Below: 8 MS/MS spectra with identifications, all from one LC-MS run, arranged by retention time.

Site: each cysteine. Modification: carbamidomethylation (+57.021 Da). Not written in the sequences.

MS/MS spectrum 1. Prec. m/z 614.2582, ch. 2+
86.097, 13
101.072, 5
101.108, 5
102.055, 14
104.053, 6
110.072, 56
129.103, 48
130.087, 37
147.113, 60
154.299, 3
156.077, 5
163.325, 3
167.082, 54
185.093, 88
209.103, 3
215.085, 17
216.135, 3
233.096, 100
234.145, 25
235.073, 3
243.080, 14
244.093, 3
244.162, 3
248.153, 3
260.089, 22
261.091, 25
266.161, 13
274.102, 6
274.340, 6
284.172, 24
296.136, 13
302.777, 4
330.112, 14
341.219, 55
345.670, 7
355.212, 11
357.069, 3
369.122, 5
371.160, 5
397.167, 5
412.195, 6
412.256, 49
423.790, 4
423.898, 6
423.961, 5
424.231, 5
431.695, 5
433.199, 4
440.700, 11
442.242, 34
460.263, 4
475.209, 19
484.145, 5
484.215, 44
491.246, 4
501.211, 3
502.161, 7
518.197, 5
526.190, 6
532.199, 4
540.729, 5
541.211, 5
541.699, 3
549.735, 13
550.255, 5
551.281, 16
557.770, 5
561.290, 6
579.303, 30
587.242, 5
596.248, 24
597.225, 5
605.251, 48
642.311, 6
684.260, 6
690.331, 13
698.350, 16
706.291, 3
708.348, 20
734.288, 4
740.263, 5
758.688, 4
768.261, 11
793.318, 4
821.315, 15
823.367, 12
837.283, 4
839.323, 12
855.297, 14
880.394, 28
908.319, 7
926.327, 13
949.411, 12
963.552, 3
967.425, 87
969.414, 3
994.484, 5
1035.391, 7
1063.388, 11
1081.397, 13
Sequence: EMSGDEHSAHK
Confidence in the match: 99%
What each peak is: 147.113 = y1; 284.172 = y2; 355.212 = y3; 442.242 = y4; 579.303 = y5; 708.348 = y6; 823.367 = y7; 412.195 = y7^2; 880.394 = y8; 440.700 = y8^2; 967.425 = y9; 484.215 = y9^2; 549.735 = y10^2; 261.091 = b2; 1081.397 = b10; 541.211 = b10^2; 129.103 = y1-H2O; 130.087 = y1-NH3; 266.161 = y2-H2O; 424.231 = y4-H2O; 561.290 = y5-H2O; 690.331 = y6-H2O; 345.670 = y6-H2O^2; 431.695 = y8-H2O^2; 949.411 = y9-H2O; 475.209 = y9-H2O^2; 540.729 = y10-H2O^2; 243.080 = b2-H2O; 330.112 = b3-H2O; 502.161 = b5-H2O; 768.261 = b7-H2O; 855.297 = b8-H2O; 926.327 = b9-H2O; 1063.388 = b10-H2O; 532.199 = b10-H2O^2; 102.055 = a1; 233.096 = a2; 605.251 = parent-H2O^2; 209.103 = internal AH; 260.089 = internal SGD; 296.136 = internal HSA; 433.199 = internal HSAH; 101.108 = Imm-K; 104.053 = Imm-M; 110.072 = Imm-H

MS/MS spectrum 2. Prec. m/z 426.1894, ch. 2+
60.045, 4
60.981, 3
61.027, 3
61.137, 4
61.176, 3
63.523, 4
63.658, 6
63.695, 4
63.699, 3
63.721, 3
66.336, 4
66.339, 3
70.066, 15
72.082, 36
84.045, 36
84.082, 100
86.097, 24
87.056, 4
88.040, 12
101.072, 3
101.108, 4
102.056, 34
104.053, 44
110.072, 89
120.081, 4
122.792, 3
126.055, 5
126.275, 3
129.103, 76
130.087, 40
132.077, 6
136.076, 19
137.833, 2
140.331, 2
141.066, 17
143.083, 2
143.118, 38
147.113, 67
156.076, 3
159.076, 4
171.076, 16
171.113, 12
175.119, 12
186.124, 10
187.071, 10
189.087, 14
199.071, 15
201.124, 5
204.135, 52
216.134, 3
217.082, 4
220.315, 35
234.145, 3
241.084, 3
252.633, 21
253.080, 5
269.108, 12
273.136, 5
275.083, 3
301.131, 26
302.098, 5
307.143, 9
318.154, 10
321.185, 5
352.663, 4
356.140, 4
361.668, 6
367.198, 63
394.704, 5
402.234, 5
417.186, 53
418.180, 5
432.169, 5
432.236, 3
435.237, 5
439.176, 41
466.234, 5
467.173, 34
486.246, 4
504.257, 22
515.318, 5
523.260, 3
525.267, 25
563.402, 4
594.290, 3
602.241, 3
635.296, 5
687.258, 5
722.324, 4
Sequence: ESMHYGK
Confidence in the match: 99%
What each peak is: 147.113 = y1; 204.135 = y2; 367.198 = y3; 504.257 = y4; 252.633 = y4^2; 635.296 = y5; 318.154 = y5^2; 722.324 = y6; 361.668 = y6^2; 217.082 = b2; 129.103 = y1-H2O; 130.087 = y1-NH3; 186.124 = y2-H2O; 486.246 = y4-H2O; 352.663 = y6-H2O^2; 199.071 = b2-H2O; 467.173 = b4-H2O; 687.258 = b6-H2O; 102.056 = a1; 189.087 = a2; 417.186 = parent-H2O^2; 269.108 = internal MH; 273.136 = internal HY-CO; 301.131 = internal HY; 356.140 = internal SMH; 432.169 = internal MHY; 60.045 = Imm-S; 84.045 = Imm-E-H2O; 84.082 = Imm-K-NH3; 101.108 = Imm-K; 104.053 = Imm-M; 110.072 = Imm-H; 136.076 = Imm-Y

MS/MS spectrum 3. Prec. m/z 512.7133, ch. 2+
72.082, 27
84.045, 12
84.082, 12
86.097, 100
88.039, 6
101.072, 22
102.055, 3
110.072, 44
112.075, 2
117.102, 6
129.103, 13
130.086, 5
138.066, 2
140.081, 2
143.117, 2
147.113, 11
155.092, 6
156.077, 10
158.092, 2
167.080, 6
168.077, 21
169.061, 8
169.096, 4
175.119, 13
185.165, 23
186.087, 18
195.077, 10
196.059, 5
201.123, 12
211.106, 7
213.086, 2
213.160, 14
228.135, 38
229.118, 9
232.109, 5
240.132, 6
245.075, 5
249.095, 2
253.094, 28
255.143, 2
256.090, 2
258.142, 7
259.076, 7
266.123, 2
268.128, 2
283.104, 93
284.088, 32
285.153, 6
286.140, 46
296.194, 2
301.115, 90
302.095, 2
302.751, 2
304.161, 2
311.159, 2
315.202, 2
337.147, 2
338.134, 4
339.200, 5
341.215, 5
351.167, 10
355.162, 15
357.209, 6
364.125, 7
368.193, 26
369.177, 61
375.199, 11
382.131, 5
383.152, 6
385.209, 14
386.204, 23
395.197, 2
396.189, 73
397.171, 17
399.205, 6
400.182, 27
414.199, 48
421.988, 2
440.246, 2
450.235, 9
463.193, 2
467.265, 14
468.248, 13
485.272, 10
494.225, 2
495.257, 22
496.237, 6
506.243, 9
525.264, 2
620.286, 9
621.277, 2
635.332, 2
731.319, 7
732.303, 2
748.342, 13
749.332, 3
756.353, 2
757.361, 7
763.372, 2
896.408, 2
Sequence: EM(+15.99)QNMAER
Confidence in the match: 90%
What each peak is: 175.119 = y1; 304.161 = y2; 375.199 = y3; 506.243 = y4; 620.286 = y5; 748.342 = y6; 158.092 = y1-NH3; 731.319 = y6-NH3; 213.086 = b2-CH4SO; 259.076 = b2-H2O; 102.055 = a1; 249.095 = a2; 84.045 = Imm-E-H2O; 101.072 = Imm-Q

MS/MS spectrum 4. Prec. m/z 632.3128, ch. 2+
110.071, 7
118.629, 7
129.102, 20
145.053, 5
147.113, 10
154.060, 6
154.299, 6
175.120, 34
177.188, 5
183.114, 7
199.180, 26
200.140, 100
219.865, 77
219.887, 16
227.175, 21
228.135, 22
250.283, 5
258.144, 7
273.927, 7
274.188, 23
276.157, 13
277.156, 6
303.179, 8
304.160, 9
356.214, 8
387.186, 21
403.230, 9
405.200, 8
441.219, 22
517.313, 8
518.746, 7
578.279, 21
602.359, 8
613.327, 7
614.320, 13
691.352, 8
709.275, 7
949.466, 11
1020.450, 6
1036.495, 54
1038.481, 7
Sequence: NISGNSLHHER
Confidence in the match: 99%
What each peak is: 175.120 = y1; 304.160 = y2; 441.219 = y3; 578.279 = y4; 691.352 = y5; 949.466 = y8; 1036.495 = y9; 518.746 = y9^2; 228.135 = b2; 200.140 = a2; 258.144 = internal ISG; 110.071 = Imm-H

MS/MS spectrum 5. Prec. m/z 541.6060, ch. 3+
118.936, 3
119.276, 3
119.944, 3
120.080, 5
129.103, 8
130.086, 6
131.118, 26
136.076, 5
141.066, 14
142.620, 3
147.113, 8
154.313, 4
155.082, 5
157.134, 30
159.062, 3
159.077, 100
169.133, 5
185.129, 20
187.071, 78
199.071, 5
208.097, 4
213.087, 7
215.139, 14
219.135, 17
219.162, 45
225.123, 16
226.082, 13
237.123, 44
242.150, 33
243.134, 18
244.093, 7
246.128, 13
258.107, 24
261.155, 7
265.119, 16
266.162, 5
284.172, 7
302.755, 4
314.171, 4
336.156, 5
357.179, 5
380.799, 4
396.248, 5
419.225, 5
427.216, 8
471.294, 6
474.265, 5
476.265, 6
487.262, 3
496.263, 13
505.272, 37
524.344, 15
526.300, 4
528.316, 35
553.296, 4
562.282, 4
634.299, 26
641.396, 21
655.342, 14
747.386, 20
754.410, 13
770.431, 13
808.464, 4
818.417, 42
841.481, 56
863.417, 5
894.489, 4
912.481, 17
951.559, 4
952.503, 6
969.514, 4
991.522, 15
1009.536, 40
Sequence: DAALENPGTVEELHK
Confidence in the match: 99%
What each peak is: 147.113 = y1; 284.172 = y2; 526.300 = y4; 655.342 = y5; 754.410 = y6; 912.481 = y8; 1009.536 = y9; 505.272 = y9^2; 187.071 = b2; 258.107 = b3; 129.103 = y1-H2O; 130.086 = y1-NH3; 266.162 = y2-H2O; 419.225 = y7-H2O^2; 991.522 = y9-H2O; 496.263 = y9-H2O^2; 159.077 = a2; 314.171 = internal ALE; 357.179 = internal LEN
Apparently also in the isolation window: TYAICGEIR, 2+, precursor 541.77. Ions: 265.119 = b2; 336.156 = b3; 474.265 = y4; 634.299 = y5; 747.386 = y6; 818.417 = y7

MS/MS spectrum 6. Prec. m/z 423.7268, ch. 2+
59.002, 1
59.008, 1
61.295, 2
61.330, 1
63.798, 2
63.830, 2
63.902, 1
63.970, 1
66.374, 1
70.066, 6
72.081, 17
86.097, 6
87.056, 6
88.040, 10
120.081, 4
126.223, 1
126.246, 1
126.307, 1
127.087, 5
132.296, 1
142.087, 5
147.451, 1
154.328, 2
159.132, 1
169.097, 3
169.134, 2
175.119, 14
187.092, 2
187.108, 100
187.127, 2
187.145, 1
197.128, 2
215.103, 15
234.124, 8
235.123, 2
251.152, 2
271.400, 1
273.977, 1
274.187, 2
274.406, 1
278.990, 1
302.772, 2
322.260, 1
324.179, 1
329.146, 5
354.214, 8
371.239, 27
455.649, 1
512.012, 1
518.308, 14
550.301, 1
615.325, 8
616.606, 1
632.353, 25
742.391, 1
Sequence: DVNFPVR
Confidence in the match: 99%
What each peak is: 175.119 = y1; 274.187 = y2; 371.239 = y3; 518.308 = y4; 632.353 = y5; 215.103 = b2; 329.146 = b3; 354.214 = y3-NH3; 615.325 = y5-NH3; 88.040 = a1; 187.108 = a2; 169.134 = internal PV-CO; 197.128 = internal PV; 70.066 = Imm-P; 72.081 = Imm-V; 87.056 = Imm-N; 120.081 = Imm-F

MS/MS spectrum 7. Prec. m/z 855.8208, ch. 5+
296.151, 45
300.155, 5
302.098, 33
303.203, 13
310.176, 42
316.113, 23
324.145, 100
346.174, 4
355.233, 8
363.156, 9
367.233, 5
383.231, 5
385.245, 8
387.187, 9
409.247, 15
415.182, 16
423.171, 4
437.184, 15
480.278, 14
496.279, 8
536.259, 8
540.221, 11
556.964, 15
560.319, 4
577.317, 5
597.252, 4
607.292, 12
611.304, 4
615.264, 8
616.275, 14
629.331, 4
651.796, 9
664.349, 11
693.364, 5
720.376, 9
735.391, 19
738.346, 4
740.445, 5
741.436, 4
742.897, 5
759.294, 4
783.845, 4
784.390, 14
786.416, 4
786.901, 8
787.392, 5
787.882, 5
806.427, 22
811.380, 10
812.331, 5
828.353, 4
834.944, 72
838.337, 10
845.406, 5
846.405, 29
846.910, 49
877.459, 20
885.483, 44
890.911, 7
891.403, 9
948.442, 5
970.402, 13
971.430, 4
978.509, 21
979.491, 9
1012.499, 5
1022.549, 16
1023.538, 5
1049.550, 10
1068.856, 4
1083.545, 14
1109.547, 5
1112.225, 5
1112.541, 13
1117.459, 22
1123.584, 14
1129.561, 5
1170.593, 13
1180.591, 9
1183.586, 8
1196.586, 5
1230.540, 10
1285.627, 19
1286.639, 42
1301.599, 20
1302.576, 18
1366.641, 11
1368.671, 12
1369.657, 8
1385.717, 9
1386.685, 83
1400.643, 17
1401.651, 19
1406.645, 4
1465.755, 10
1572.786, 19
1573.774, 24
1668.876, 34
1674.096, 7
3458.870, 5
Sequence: AEDEGLITIEGINGGHVHIDYNCVPSVVYTHPEVAWVGK
Confidence in the match: 90%
What each peak is: 303.203 = y3; 560.319 = y5; 885.483 = y8; 1022.549 = y9; 1123.584 = y10; 1286.639 = y11; 1385.717 = y12; 693.364 = y12^2; 742.897 = y13^2; 786.416 = y14^2; 1668.876 = y15; 834.944 = y15^2; 556.964 = y15^3; 1285.627 = y22^2; 1068.856 = y29^3; 316.113 = b3; 615.264 = b6; 978.509 = b19^2; 1368.671 = y12-NH3; 1012.499 = y18-H2O^2; 597.252 = b6-H2O; 811.380 = b8-H2O; 300.155 = internal EGL; 302.098 = internal DEG; 383.231 = internal VPSV; 385.245 = internal GLIT; 415.182 = internal DEGL
Apparently also in the isolation window: LCYVALDFEQEM(+15.99)ATAAASTSLEK, 3+, precursor 855.40. Ions: 437.184 = b3; 577.317 = y5; 607.292 = b5; 664.349 = y6; 720.376 = b6; 735.391 = y7; 806.427 = y8; 877.459 = y9; 1049.550 = y11; 1196.586 = y12

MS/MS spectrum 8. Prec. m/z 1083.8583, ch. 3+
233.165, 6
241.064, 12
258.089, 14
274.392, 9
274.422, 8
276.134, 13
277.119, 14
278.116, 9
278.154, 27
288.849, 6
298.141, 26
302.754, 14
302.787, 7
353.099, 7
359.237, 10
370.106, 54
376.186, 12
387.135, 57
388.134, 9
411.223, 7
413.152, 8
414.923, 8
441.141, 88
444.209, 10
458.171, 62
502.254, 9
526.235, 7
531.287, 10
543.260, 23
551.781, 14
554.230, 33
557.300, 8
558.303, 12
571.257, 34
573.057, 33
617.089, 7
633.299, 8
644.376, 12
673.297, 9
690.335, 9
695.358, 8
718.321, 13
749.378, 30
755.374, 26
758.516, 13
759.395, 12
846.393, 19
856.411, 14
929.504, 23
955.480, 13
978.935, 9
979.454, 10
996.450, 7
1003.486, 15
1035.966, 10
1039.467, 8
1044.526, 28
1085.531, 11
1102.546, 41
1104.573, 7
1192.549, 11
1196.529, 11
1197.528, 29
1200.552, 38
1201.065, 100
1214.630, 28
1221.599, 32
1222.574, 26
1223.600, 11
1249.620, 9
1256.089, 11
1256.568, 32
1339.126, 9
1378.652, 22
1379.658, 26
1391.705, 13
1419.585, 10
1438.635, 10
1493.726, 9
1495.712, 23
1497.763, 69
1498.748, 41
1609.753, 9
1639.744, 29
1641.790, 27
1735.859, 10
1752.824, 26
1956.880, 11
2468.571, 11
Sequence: REVENVEFVFEVMGSPGEGIDAVDLGDALR
Confidence in the match: 90%
What each peak is: 359.237 = y3; 531.287 = y5; 644.376 = y6; 759.395 = y7; 929.504 = y9; 1044.526 = y10; 1214.630 = y12; 1497.763 = y15; 749.378 = y15^2; 1641.790 = y17; 856.411 = b7; 1003.486 = b8; 1102.546 = b9; 551.781 = b9^2; 1249.620 = b10; 1378.652 = b11; 1752.824 = b15; 1085.531 = b9-NH3; 543.260 = b9-NH3^2; 1379.658 = b26-H2O^2; 376.186 = internal VEF

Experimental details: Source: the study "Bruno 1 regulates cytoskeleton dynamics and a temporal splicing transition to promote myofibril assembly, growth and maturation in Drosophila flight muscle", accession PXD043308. The origin of the sample is Drosophila melanogaster. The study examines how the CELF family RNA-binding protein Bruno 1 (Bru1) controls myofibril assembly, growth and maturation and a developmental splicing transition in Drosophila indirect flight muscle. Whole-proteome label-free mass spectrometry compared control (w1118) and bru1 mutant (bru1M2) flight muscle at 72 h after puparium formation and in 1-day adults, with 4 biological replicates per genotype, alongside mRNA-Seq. Recorded for this sample: material: flight muscle. Proteolytic enzyme: trypsin. Spectra were recorded on Q Exactive HF using HCD fragmentation.